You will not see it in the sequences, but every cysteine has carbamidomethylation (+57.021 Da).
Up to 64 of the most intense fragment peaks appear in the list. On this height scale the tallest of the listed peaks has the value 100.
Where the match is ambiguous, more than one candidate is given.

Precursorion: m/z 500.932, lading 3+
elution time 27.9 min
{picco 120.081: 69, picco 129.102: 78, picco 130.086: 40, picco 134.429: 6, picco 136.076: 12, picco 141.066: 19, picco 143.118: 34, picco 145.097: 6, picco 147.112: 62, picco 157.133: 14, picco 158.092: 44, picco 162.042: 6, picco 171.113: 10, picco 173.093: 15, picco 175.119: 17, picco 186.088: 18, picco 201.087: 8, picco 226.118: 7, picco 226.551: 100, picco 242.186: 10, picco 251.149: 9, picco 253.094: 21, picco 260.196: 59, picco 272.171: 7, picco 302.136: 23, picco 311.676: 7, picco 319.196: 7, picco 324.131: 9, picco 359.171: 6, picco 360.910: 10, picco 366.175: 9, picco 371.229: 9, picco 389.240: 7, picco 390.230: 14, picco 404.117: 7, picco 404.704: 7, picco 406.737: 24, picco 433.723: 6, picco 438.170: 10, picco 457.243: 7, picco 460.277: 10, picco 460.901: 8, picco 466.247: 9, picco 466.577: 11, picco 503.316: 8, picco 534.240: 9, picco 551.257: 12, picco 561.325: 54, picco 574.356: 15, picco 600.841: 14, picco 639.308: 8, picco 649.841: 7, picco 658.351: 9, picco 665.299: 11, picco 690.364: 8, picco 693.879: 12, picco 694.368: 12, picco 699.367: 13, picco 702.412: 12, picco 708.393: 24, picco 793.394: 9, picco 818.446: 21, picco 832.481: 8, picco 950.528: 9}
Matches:
- NADHLNKFTAELK | 0.99
PTMs: none
Elemental formula: C66H105N19O21
Theoretical neutral mass: 1499.7732 Da
Share of listed intensity explained: 59%
Bonds covered: 12 of 12
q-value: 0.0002
Source protein: NAD-binding protein (FOMPIDRAFT_1032157, S8F5J6)
Protein positions: 38-50
Annotation:
mz,ion
129.102,y1-H2O
120.081,imm(F)
147.112,y1
260.196,y2
561.325,y5
158.092,a2
130.086,y1-NH3
708.393,y6
302.136,int(TAE)
253.094,int(DH)
186.088,b2
173.093,int(TA)
600.841,y10 2+
693.879,y12 2+
551.257,b5
665.299,b6
460.277,y4
438.170,b4
242.186,y2-H2O
950.528,y8
371.229,y3-H2O
366.175,int(DHL)
658.351,y11 2+
251.149,int(HL)
793.394,b7
324.131,int(ADH)
201.087,int(AE)
649.841,y11-NH3 2+
389.240,y3
145.097,int(TA-CO)

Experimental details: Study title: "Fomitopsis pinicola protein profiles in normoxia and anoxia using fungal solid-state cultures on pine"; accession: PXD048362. Material from Fomitopsis pinicola was analysed. Protease for the digest: trypsin. Instrument used: Orbitrap Exploris 480.